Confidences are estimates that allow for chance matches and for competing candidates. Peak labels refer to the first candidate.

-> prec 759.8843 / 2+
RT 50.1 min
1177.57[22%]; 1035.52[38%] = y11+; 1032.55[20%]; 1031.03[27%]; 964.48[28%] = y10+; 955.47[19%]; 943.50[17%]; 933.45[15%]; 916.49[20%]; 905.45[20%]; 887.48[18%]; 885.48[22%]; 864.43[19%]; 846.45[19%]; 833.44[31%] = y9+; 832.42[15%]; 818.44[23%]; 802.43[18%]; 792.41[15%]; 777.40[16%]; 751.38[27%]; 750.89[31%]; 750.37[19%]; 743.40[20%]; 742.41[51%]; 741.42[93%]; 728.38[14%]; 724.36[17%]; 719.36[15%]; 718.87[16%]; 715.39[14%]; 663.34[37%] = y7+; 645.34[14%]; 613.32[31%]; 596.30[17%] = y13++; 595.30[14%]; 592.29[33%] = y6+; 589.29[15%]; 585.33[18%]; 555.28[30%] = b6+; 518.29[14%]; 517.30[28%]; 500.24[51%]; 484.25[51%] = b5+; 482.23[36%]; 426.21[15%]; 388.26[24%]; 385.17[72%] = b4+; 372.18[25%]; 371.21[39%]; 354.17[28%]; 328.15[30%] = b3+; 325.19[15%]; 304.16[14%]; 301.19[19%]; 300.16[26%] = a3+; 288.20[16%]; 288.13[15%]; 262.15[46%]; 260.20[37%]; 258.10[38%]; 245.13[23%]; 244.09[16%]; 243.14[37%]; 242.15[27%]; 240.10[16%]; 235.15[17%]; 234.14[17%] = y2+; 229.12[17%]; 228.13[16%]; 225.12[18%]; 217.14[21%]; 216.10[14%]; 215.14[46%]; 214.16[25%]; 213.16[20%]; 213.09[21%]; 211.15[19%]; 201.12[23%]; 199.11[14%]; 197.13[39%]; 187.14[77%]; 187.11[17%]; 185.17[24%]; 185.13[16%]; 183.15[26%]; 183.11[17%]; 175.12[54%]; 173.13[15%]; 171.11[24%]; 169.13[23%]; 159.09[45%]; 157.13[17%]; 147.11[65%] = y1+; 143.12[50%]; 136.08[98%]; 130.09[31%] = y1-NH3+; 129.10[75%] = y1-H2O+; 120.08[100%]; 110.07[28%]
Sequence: (+27.99)-ADIGVAMGIAGSDVSK
P(correct): 85%
Other candidates: none
Modifications: formylation on the N-terminus | Intensity explained: 20% | Bonds covered: 9 of 15 | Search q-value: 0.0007 | Residues the ladder does not order: A1-I3, G8-I9, G11-V14

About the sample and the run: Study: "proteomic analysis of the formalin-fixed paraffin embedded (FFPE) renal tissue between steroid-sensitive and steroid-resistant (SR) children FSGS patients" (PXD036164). Sample species: Homo sapiens. The sample: material: kidney biopsy, formalin-fixed paraffin-embedded; clinical group: focal segmental glomerulosclerosis (children). Enzyme: trypsin. The fragmentation method was HCD, and the measurements were made on Q Exactive HF.